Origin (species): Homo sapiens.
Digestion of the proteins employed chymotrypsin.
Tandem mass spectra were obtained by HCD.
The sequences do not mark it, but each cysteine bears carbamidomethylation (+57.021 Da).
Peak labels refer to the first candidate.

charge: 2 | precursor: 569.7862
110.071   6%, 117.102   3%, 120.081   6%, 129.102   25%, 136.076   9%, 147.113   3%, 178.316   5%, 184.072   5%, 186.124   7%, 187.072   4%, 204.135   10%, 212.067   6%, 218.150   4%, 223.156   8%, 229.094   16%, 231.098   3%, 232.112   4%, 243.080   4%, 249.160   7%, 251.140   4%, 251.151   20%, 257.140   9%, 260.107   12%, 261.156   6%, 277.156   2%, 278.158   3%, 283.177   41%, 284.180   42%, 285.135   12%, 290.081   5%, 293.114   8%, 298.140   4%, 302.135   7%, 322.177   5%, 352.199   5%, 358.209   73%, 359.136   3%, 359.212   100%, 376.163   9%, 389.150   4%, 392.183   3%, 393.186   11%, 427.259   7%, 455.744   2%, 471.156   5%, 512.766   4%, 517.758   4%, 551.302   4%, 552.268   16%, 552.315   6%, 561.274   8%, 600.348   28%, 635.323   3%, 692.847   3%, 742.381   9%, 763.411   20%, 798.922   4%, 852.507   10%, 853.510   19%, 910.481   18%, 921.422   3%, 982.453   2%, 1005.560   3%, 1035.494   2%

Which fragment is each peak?
120.081: immonium F, 129.102: y1-H2O+, 136.076: immonium Y, 147.113: y1+, 212.067: b2-NH3+, 218.150: y2+, 229.094: b2+, 359.136: b3-NH3+, 376.163: b3+, 455.744: y7++, 512.766: y8++, 561.274: precursor-NH3++, 600.348: y5+, 763.411: y6+, 910.481: y7+, 921.422: b7+

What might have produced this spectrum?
{"NNFYPREAK": 0.99}

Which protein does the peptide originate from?
Immunoglobulin kappa constant (IGKC, P01834), residues 30 to 38 (shared; other genes: 1).

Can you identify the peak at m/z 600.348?
At m/z 600.348: y5+, corresponding to the last 5 residues (PREAK), charge 1+.

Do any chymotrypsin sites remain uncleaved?
The number of missed sites is 1: after F3.